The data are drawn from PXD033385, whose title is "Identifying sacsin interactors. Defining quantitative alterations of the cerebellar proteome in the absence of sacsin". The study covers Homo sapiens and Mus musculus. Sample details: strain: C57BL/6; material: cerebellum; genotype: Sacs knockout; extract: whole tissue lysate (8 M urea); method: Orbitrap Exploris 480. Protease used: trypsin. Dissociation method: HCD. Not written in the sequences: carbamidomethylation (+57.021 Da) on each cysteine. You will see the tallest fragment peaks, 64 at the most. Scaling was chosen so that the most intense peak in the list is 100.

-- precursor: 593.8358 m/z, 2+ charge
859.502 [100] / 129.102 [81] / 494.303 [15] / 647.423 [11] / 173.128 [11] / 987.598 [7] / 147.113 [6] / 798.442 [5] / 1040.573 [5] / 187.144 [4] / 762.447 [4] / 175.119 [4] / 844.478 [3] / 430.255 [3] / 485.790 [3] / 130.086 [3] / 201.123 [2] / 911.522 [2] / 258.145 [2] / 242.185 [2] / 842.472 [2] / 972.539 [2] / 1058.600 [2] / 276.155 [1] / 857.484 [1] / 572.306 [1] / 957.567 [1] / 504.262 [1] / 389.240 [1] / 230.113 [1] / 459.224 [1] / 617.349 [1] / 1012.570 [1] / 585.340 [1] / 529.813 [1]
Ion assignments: 147.113 is y1 +K, 276.155 is y2 +E, 389.240 is y3 +L, 504.262 is y4 +D, 617.349 is y5 +L, 844.478 is y7 +AR, 957.567 is y8 +L, 1058.600 is y9 +T, 529.813 is y9(2+), 230.113 is b3 +GAT, 798.442 is b8, 911.522 is b9 +L, 1040.573 is b10 +E, 129.102 is y1-H2O, 130.086 is y1-NH3, 258.145 is y2-H2O, 1012.570 is a10
Leading candidate: GATLARLDLEK
P(correct): 0.90
PTMs: none; Formula: C51H91N15O17; Monoisotopic mass: 1185.6717 Da; Matched intensity: 40%; Bonds covered: 8 of 10; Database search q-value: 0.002; Precursor neutral mass: 1185.657 Da; Cleavage: one end was not made by the enzyme; Stretches of unproven order: G1-A2, A5-R6